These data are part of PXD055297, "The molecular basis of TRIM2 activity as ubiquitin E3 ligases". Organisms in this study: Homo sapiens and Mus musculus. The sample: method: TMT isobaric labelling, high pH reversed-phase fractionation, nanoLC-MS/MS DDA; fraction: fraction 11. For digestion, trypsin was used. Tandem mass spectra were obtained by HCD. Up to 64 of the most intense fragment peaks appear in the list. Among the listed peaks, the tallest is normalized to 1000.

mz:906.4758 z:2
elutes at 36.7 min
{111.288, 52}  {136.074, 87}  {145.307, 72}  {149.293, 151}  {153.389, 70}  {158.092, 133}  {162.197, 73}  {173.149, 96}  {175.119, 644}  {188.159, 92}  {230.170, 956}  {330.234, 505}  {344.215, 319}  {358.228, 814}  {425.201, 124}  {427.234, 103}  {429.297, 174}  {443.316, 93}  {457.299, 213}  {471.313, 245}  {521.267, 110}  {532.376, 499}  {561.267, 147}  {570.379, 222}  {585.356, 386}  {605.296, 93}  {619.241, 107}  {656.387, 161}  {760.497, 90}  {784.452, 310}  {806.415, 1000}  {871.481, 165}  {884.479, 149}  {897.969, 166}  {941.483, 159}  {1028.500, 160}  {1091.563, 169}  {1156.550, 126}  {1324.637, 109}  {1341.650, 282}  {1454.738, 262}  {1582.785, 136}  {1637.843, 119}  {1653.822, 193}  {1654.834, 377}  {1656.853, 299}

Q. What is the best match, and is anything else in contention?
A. (tmt)-QLNAQSYGVTSSTAR
Confidence: 99%
Not ruled out: none close

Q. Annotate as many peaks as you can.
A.
* 175.119 = y1
* 521.267 = y5
* 1028.500 = y10
* 1156.550 = y11
* 1341.650 = y13
* 1454.738 = y14
* 358.228 = b1
* 471.313 = b2
* 585.356 = b3
* 656.387 = b4
* 784.452 = b5
* 871.481 = b6
* 1091.563 = b8
* 1637.843 = b14
* 158.092 = y1-17
* 605.296 = y6-17
* 330.234 = a1
* 443.316 = a2
* 897.969 = p-17^2
* 136.074 = imm Y
* 230.170 = cleaved tag

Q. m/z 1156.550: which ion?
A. The identity of the m/z 1156.550 peak is y11: the last 11 residues (QSYGVTSSTAR), charge 1+.

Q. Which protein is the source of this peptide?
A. Nuclear pore complex protein Nup153 (Nup153, E9Q3G8, Mus musculus), residues 296 to 310.